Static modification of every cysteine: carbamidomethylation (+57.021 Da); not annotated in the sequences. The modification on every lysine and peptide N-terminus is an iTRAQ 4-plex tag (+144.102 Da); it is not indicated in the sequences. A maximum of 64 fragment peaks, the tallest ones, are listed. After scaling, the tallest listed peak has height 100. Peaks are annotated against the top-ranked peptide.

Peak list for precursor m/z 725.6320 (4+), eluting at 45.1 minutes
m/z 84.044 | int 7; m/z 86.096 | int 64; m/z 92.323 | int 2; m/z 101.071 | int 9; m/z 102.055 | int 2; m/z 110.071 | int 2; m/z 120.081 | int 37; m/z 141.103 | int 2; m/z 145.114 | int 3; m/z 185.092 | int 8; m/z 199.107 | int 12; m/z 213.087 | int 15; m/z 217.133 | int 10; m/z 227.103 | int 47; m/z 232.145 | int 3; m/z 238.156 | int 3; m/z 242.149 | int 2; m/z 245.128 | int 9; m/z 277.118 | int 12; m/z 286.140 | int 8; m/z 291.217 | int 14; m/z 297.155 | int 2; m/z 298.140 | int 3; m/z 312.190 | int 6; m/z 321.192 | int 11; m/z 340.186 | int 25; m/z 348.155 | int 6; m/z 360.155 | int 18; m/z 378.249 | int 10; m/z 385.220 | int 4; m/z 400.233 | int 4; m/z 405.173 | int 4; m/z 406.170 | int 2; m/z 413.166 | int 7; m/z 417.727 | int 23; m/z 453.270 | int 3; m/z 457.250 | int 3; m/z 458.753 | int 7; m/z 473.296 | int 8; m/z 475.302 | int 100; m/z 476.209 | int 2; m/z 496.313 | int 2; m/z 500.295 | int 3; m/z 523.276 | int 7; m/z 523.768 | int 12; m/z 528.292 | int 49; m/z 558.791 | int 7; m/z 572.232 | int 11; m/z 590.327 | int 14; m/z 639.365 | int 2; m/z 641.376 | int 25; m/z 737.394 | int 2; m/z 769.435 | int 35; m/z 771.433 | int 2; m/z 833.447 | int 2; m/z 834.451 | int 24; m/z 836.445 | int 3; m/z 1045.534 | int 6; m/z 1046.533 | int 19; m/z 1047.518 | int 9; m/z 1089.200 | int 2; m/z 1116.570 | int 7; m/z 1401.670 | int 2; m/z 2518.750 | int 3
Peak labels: 84.044 [immonium E-H2O]; 86.096 [immonium L/I]; 101.071 [immonium Q]; 102.055 [immonium E]; 120.081 [immonium F]; 185.092 [int(PS)]; 199.107 [int(PE-CO)]; 213.087 [int(PD)]; 217.133 [int(PF-CO)]; 227.103 [int(PE)]; 232.145 [b1]; 238.156 [y3 2+]; 242.149 [int(IQ)]; 245.128 [int(PF)]; 277.118 [int(FE)]; 286.140 [int(AVD)]; 291.217 [y1]; 297.155 [int(PAGA)]; 298.140 [int(APE)]; 340.186 [int(PEI)]; 348.155 [int(FEA)]; 360.155 [int(DPF)]; 378.249 [y2]; 400.233 [b3]; 413.166 [int(DAPE)]; 417.727 [y6 2+]; 453.270 [int(PEII)]; 457.250 [b4]; 475.302 [y3]; 500.295 [a5]; 523.768 [y8 2+]; 528.292 [b5]; 590.327 [y4]; 641.376 [b6]; 737.394 [y5]; 769.435 [b7]; 834.451 [y6]; 1045.534 [b9]; 1046.533 [y8]; 1116.570 [b10]
Possible peptides: {"SPAGAIQFEAVDAPEIIPDPFDPSK": "99%"}
Mods: only the fixed ones; Molecular formula: C127[13C]6H203N29[15N]2O41; Calculated monoisotopic mass: 2898.4895 Da; Precursor mass error: +3.2 ppm; Explained intensity: 86%; Backbone bonds with an ion: 15 of 24; Observed mass: 2898.499 Da; Order not shown by the fragments: P2-A3, F8-E9, V11-I17, P18-D19

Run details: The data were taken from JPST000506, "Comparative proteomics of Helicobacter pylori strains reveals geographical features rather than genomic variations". The protease used was trypsin.